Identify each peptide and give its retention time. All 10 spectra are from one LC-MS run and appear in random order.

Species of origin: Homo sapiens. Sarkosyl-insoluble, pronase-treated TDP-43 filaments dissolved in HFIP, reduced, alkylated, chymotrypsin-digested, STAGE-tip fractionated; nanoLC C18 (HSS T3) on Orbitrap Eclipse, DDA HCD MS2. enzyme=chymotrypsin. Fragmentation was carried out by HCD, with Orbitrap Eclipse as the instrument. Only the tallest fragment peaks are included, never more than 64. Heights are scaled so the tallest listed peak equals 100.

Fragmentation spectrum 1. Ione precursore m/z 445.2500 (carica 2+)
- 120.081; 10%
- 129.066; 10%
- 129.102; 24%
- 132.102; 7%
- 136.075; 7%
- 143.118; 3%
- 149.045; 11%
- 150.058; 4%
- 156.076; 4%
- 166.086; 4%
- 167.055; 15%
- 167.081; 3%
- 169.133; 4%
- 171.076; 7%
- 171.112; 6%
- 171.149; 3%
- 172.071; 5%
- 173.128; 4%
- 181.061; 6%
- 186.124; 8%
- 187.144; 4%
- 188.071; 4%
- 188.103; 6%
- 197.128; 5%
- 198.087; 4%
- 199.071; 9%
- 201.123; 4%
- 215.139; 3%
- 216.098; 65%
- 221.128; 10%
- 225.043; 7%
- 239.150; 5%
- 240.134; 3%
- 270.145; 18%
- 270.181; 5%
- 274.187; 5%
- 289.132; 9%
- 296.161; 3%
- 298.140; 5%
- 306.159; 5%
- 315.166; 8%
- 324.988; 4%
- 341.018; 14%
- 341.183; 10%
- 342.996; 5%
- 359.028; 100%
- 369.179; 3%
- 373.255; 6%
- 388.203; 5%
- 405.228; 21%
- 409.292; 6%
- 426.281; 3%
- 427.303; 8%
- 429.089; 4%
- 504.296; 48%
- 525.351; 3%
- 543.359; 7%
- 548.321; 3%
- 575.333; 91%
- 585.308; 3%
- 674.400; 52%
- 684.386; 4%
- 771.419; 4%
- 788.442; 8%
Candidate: TNVAVVRM
Match probability: 99%
Next best: none found
Peak identities: 150.058 y1, 306.159 y2, 405.228 y3, 504.296 y4, 575.333 y5, 674.400 y6, 788.442 y7, 216.098 b2, 315.166 b3, 289.132 y2-NH3, 388.203 y3-NH3, 771.419 y7-NH3, 198.087 b2-H2O, 199.071 b2-NH3, 298.140 b3-NH3, 369.179 b4-NH3, 188.103 a2, 143.118 int VA-CO, 171.112 int VA, 270.181 int VAV, 426.281 int AVVR
Retention time: 41.2 min

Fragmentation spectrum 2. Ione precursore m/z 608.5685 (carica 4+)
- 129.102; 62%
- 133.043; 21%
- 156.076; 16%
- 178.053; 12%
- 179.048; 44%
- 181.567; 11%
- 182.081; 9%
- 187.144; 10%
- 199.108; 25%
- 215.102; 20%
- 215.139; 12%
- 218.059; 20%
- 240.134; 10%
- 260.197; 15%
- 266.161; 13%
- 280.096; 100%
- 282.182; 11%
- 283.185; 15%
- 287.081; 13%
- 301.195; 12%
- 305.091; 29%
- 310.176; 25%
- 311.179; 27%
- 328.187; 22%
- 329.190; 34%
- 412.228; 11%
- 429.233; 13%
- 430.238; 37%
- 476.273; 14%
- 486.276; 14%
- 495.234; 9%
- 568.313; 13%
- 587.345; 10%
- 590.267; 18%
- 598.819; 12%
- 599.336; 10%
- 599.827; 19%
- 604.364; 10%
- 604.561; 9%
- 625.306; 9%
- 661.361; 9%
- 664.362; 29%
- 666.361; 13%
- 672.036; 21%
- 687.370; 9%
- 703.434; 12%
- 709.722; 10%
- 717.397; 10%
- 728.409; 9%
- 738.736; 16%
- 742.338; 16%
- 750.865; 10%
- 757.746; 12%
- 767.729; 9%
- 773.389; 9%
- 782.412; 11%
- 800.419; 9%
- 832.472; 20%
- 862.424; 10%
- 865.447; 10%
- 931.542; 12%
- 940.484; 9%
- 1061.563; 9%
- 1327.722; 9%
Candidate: C[Carbamidomethyl]GSLGNIHHKPGGGQVEVKSEKL
Match probability: 99%
Next best: none found
Peak identities: 260.197 y2, 476.273 y4, 604.364 y5, 703.434 y6, 832.472 y7, 931.542 y8, 1327.722 y13, 664.362 y13++, 728.409 y14++, 672.036 y19+++, 709.722 y20+++, 738.736 y21+++, 757.746 y22+++, 218.059 b2, 305.091 b3, 750.865 b15++, 587.345 y5-NH3, 287.081 b3-H2O, 742.338 b15-NH3++, 133.043 a1, 310.176 int VEV-H2O, 328.187 int VEV
Retention time: 29.6 min

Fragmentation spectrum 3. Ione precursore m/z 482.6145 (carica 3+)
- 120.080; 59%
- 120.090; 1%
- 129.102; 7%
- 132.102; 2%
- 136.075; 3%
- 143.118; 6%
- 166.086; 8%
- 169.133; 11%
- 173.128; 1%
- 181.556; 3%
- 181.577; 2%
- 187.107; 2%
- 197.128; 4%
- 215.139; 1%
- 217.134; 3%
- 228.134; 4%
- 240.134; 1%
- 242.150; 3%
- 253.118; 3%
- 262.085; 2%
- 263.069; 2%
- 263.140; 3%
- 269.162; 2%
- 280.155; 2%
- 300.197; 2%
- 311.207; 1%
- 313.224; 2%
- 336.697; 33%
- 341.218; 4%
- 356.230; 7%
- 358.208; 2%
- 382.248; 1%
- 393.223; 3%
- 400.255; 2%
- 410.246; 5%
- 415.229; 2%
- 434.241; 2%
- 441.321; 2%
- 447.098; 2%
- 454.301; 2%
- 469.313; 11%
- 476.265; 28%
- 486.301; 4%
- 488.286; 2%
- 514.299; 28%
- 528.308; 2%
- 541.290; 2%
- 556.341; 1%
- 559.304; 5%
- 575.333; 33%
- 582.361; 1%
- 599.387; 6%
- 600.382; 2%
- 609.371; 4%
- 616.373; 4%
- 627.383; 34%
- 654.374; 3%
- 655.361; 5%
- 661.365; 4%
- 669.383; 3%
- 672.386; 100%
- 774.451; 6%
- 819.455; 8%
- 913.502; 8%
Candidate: SAKAGVIFPVGRML
Match probability: 99%
Next best: none found
Peak identities: 132.102 y1, 263.140 y2, 476.265 y4, 575.333 y5, 672.386 y6, 336.697 y6++, 819.455 y7, 358.208 b4, 415.229 b5, 514.299 b6, 627.383 b7, 774.451 b8, 655.361 y6-NH3, 269.162 b3-H2O, 609.371 b7-H2O, 486.301 a6, 599.387 a7, 169.133 int PV-CO, 197.128 int PV, 228.134 int AGV, 341.218 int AGVI, 356.230 int KAGV, 541.290 int PVGRM, 120.080 imm(F)
Retention time: 96.2 min

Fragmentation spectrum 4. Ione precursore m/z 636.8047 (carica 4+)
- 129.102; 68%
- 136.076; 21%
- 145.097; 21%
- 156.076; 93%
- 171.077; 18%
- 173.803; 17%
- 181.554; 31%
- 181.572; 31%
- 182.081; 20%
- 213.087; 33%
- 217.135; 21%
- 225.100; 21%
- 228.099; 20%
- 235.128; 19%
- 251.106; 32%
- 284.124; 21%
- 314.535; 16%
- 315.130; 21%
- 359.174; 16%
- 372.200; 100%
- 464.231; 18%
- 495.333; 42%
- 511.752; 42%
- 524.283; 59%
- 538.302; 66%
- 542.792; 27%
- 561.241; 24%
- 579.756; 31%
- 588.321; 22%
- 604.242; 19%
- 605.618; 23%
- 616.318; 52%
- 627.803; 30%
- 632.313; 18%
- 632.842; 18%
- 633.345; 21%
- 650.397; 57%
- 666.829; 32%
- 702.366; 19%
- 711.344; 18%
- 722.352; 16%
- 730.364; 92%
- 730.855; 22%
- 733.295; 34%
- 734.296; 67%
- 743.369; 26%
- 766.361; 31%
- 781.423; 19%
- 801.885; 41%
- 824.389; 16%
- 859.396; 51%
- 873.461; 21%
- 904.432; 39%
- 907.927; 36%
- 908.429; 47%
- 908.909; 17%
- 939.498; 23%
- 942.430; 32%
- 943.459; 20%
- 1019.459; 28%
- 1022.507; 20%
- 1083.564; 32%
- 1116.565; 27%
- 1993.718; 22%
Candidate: RSQPFNPDAAQANKN[Deamidated]HQDVRSY
Match probability: 95%
Next best: none found
Peak identities: 182.081 y1, 524.283 y4, 904.432 y7, 1019.459 y8, 666.829 y11++, 730.855 y12++, 766.361 y13++, 801.885 y14++, 859.396 y15++, 907.927 y16++, 605.618 y16+++, 372.200 b3, 235.128 b4++, 616.318 b5, 730.364 b6, 942.430 b8, 251.106 y2-H2O, 702.366 a6, 632.313 precursor-H2O++++, 284.124 int PDA, 359.174 int PFN, 136.076 imm(Y), 908.429 y16++ 13C
Retention time: 27.7 min

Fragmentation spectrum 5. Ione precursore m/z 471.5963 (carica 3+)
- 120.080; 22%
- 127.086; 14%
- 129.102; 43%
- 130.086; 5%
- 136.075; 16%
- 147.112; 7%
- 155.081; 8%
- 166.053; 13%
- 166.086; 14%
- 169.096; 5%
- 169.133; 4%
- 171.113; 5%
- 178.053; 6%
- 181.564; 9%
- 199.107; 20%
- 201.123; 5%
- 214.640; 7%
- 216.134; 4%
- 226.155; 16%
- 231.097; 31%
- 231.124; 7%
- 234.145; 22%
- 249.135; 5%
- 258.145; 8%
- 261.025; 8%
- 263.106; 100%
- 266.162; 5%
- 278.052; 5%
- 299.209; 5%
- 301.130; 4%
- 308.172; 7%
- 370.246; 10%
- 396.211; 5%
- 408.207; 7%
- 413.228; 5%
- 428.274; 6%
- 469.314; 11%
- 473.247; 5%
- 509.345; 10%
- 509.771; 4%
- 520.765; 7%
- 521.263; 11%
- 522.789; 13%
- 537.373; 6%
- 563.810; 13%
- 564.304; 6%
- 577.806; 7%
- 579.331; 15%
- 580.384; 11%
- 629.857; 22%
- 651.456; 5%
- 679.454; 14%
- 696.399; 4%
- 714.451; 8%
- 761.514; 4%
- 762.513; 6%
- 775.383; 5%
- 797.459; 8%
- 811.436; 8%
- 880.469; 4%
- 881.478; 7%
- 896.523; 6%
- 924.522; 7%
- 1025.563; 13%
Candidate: GPTLLRPSEVESK
Match probability: 99%
Next best: none found
Peak identities: 147.112 y1, 234.145 y2, 775.383 y7, 522.789 y9++, 579.331 y10++, 629.857 y11++, 155.081 b2, 129.102 y1-H2O, 130.086 y1-NH3, 216.134 y2-H2O, 127.086 a2
Retention time: 37.8 min

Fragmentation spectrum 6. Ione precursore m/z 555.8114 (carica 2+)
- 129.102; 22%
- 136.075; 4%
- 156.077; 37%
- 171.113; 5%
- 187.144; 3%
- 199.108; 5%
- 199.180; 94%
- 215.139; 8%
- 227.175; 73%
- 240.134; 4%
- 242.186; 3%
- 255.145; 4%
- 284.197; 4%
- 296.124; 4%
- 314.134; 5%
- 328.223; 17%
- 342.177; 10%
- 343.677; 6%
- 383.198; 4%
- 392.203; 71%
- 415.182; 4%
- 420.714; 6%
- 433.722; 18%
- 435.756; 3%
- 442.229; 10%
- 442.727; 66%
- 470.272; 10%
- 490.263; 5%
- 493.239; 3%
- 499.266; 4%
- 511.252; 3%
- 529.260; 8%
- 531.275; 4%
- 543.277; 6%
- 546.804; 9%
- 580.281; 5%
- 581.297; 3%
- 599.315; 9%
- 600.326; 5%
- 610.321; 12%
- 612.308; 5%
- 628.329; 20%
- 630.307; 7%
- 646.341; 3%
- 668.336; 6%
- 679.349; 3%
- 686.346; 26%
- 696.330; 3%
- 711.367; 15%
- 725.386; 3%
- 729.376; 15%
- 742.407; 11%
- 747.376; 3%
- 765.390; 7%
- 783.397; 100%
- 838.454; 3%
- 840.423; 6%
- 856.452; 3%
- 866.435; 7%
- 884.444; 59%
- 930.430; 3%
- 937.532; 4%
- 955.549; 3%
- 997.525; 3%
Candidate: LITPSEKSVH
Match probability: 99%
Next best: none found
Peak identities: 156.077 y1, 255.145 y2, 342.177 y3, 470.272 y4, 599.315 y5, 686.346 y6, 343.677 y6++, 783.397 y7, 392.203 y7++, 884.444 y8, 442.727 y8++, 997.525 y9, 499.266 y9++, 227.175 b2, 328.223 b3, 955.549 b9, 668.336 y6-H2O, 765.390 y7-H2O, 383.198 y7-H2O++, 866.435 y8-H2O, 433.722 y8-H2O++, 490.263 y9-H2O++, 937.532 b9-H2O, 199.180 a2, 546.804 precursor-H2O++, 171.113 int TP-CO, 187.144 int IT-CO, 199.108 int TP, 215.139 int IT, 296.124 int PSE-H2O, 314.134 int PSE, 415.182 int TPSE, 442.229 int PSEK, 529.260 int PSEKS, 628.329 int PSEKSV
Retention time: 22.8 min

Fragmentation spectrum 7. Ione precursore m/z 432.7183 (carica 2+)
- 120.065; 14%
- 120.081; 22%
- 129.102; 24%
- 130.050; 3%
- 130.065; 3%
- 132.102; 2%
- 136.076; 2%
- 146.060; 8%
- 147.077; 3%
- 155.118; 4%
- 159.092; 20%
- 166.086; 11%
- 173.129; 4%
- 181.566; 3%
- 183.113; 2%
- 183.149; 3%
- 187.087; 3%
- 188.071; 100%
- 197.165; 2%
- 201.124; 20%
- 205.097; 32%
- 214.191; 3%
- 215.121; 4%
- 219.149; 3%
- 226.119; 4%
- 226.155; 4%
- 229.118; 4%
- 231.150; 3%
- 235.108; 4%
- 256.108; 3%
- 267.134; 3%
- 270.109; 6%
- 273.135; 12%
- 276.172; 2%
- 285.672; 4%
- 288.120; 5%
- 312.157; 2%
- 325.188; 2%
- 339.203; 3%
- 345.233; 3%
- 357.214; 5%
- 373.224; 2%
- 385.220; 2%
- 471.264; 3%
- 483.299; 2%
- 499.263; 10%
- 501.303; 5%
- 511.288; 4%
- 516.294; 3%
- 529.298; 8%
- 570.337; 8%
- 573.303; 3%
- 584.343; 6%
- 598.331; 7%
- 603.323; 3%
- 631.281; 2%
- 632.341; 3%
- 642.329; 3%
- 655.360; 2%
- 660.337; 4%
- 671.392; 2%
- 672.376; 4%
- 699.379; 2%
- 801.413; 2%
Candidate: KLDTAMW
Match probability: 95%
Next best: none found
Peak identities: 205.097 y1, 357.214 b3, 529.298 b5, 660.337 b6, 187.087 y1-H2O, 339.203 b3-H2O, 511.288 b5-H2O, 642.329 b6-H2O, 214.191 a2, 501.303 a5, 632.341 a6, 159.092 imm(W)
Retention time: 58.8 min

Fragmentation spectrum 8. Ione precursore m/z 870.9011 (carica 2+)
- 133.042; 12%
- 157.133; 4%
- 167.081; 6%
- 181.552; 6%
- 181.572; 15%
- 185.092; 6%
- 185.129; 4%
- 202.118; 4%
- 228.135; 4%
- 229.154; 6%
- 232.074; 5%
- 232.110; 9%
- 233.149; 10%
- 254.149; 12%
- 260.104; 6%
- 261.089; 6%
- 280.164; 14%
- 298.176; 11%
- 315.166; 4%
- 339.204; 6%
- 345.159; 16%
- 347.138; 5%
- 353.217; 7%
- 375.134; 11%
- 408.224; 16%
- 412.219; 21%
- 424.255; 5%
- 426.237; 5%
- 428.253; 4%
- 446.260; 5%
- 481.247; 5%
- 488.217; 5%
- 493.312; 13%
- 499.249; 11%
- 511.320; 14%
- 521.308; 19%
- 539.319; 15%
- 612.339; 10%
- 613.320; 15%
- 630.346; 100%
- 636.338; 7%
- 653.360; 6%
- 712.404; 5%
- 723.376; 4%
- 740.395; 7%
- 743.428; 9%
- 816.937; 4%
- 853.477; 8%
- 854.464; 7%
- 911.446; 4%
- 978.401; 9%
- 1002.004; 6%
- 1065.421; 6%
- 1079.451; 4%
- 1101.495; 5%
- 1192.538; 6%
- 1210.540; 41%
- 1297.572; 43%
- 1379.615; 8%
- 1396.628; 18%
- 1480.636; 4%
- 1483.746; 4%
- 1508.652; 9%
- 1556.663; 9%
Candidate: IAC[Carbamidomethyl]VSPSDRDFMETL
Match probability: 99%
Next best: none found
Peak identities: 233.149 y2, 911.446 y7, 1210.540 y10, 1297.572 y11, 1396.628 y12, 1556.663 y13, 185.129 b2, 345.159 b3, 1101.495 b10, 1379.615 b12, 1508.652 b13, 1192.538 y10-H2O, 157.133 a2, 347.138 int C[Carbamidomethyl]VS, 133.042 imm(C(cam))
Retention time: 85.4 min

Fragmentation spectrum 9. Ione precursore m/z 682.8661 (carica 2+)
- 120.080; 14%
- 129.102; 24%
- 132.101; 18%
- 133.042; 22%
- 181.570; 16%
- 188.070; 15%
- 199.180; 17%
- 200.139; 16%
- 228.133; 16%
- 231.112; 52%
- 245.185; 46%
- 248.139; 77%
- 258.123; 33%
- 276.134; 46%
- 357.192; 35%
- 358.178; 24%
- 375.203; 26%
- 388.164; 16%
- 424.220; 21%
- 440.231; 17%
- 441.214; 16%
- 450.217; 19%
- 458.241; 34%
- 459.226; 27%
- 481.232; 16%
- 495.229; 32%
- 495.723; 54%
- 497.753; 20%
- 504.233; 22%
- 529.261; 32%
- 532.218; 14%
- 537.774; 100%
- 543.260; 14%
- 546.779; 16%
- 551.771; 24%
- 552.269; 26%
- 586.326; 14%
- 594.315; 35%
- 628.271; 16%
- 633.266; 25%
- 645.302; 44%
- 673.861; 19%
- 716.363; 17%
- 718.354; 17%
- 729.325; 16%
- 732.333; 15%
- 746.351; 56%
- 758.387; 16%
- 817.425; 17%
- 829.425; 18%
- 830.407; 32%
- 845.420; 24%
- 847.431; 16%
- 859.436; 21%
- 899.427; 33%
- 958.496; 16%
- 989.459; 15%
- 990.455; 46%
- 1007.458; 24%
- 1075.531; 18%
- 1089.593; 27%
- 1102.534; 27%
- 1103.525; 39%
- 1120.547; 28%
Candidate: QFVTKENC[Carbamidomethyl]LIL
Match probability: 99%
Next best: none found
Peak identities: 132.101 y1, 245.185 y2, 1089.593 y9, 276.134 b2, 375.203 b3, 847.431 b7, 424.220 b7++, 1007.458 b8, 504.233 b8++, 1120.547 b9, 258.123 b2-H2O, 357.192 b3-H2O, 358.178 b3-NH3, 458.241 b4-H2O, 459.226 b4-NH3, 586.326 b5-H2O, 716.363 b6-NH3, 829.425 b7-H2O, 830.407 b7-NH3, 989.459 b8-H2O, 495.229 b8-H2O++, 495.723 b8-NH3++, 1102.534 b9-H2O, 1103.525 b9-NH3, 551.771 b9-H2O++, 552.269 b9-NH3++, 248.139 a2, 673.861 precursor-H2O++, 388.164 int NC[Carbamidomethyl]L, 532.218 int KENC[Carbamidomethyl], 120.080 imm(F), 133.042 imm(C(cam))
Retention time: 79.1 min

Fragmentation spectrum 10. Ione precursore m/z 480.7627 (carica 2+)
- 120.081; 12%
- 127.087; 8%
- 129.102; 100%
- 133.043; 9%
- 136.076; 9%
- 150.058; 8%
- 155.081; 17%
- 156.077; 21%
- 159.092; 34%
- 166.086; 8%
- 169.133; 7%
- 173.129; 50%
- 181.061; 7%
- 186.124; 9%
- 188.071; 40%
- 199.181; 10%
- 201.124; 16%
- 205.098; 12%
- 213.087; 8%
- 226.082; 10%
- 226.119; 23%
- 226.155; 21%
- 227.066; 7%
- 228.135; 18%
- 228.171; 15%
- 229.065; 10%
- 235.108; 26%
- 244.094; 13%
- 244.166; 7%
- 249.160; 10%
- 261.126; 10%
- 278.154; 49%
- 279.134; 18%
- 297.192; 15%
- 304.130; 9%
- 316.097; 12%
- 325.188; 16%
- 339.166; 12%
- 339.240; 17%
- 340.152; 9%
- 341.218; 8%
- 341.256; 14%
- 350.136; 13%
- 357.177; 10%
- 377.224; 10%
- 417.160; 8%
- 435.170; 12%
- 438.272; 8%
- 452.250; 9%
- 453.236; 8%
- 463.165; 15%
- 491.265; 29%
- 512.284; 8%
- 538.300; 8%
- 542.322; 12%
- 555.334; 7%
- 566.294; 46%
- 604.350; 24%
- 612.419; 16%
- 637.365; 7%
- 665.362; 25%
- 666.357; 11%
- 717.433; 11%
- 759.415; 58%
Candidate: QDLLNVKM
Match probability: 99%
Next best: none found
Peak identities: 150.058 y1, 278.154 y2, 377.224 y3, 491.265 y4, 604.350 y5, 717.433 y6, 244.094 b2, 357.177 b3, 261.126 y2-NH3, 226.082 b2-H2O, 227.066 b2-NH3, 339.166 b3-H2O, 340.152 b3-NH3, 452.250 b4-H2O, 453.236 b4-NH3, 566.294 b5-H2O, 665.362 b6-H2O, 341.218 int LLN
Retention time: 67.7 min